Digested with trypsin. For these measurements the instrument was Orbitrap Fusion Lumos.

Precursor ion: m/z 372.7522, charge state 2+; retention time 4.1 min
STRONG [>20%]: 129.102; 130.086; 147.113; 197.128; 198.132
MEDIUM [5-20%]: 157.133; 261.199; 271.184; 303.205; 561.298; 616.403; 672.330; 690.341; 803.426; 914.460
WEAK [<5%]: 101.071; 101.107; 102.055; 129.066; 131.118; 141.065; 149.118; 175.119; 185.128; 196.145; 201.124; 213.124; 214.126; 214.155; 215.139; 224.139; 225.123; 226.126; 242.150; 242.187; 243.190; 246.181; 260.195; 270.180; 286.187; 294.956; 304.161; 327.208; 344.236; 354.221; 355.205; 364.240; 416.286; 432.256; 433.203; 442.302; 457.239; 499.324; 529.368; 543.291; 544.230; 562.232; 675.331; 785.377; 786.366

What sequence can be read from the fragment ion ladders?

The 2+ precursor ion, m/z 372.7522, has neutral mass 743.490 Da.

For the y series, read from the C-terminus and start from water plus a proton (19.018):
y1 147.113: +128.095 = K
y2 246.181: +99.068 = V
y3 303.205: +57.024 = G
y4 416.286: +113.081 = L/I
y5 529.368: +113.082 = L/I
y6 616.403: +87.035 = S
Going from the last y ion to the whole peptide (MH+): 128.09 = K

We read the b series from the N-terminus, starting from a proton (1.007):
b? 442.302: +441.295 = a gap of unknown composition
b? 499.324: +57.022 = G
From the final b ion to the full peptide (MH+, water subtracted): 227.16 = perhaps K + V (order unknown)

KSLLGVK matches; calculated mass 743.491 Da. Telling L from I takes more than these masses.

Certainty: 0.99
Peak labels:
147.113,y1+
129.102,y1-H2O+
130.086,y1-NH3+
616.403,y6+
303.205,y3+
416.286,y4+
364.240,parent-NH3++
529.368,y5+
270.180,internal LGV
101.107,a1+
246.181,y2+
201.124,internal SL
499.324,b5+
442.302,b4+